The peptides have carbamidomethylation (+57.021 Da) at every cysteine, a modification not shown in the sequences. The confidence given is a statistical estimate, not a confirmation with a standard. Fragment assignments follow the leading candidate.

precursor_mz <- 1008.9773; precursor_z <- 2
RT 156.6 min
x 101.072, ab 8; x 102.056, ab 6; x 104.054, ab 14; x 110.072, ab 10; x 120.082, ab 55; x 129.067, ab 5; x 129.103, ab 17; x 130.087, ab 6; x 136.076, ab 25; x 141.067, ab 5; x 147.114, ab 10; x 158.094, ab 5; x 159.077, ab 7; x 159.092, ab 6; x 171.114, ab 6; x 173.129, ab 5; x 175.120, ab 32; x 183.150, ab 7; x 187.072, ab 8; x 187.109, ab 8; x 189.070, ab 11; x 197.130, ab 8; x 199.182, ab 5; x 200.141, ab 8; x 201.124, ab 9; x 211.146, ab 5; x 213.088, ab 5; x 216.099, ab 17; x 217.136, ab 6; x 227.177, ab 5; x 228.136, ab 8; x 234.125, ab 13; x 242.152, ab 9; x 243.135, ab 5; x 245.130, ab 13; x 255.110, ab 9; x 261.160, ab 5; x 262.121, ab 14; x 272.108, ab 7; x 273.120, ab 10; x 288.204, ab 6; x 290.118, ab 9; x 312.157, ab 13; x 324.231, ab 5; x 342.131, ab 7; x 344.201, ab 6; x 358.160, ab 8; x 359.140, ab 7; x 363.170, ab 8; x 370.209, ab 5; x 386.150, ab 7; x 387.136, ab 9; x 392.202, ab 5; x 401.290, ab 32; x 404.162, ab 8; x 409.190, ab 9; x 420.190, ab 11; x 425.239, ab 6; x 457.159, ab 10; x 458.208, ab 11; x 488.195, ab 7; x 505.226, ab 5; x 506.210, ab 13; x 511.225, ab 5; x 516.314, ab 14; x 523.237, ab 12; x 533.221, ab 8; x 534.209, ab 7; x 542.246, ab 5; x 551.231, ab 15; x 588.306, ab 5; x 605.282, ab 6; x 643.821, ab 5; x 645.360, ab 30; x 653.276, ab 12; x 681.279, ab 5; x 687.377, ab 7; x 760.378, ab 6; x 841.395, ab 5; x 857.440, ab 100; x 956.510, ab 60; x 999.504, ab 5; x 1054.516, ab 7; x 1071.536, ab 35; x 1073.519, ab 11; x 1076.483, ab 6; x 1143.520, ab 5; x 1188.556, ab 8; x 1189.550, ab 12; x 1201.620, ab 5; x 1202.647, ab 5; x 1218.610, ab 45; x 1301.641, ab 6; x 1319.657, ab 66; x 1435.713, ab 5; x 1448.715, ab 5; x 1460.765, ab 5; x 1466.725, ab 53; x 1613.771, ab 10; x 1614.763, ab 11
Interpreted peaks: 175.12 is y1 +R, 288.20 is y2 +L, 401.29 is y3 +L, 516.31 is y4 +D, 645.36 is y5 +E, 857.44 is y7 +PD, 956.51 is y8 +V, 1071.54 is y9 +D, 1218.61 is y10 +F, 1319.66 is y11 +T, 1466.73 is y12 +F, 189.07 is b2 +MG, 290.12 is b3 +T, 404.16 is b4 +N, 551.23 is b5 +F, 158.09 is y1-NH3, 1054.52 is y9-NH3, 1301.64 is y11-H2O, 1448.72 is y12-H2O, 272.11 is b3-H2O, 386.15 is b4-H2O, 387.14 is b4-NH3, 533.22 is b5-H2O, 534.21 is b5-NH3, 681.28 is b6-NH3, 262.12 is a3, 523.24 is a5, 141.07 is internal GT-H2O, 159.08 is internal GT, 197.13 is internal VP, 199.18 is internal LL-CO, 213.09 is internal PD, 216.10 is internal TN, 227.18 is internal LL, 255.11 is internal GTN-H2O, 273.12 is internal GTN, 312.16 is internal DVP, 342.13 is internal PDE, 358.16 is internal EDL, 363.17 is internal TNF, 409.19 is internal NFF, 420.19 is internal GTNF, 457.16 is internal PDED, 511.23 is internal FTFD, 102.06 is imm(E), 104.05 is imm(M), 120.08 is imm(F)
Putative peptide: MGTNFFTFDVPDEDLLR
Probability correct: 0.99
Other candidates: none in contention
Formula: C91H133N21O29S
Precursor error: +5.0 ppm
Matched intensity: 67%
Cleavages seen: 14 of 16
Protein: Hmx1p (HMX1, Q5AB97)
Precursor neutral mass: 2015.940 Da

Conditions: In terms of species, the sample is from Candida albicans. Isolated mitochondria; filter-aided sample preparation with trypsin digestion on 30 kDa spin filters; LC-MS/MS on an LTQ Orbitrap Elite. Sample conditions: material: isolated mitochondria; extract: FASP trypsin digest. Protease used: trypsin. Peptides were fragmented with HCD and the spectra were recorded on LTQ Orbitrap Elite.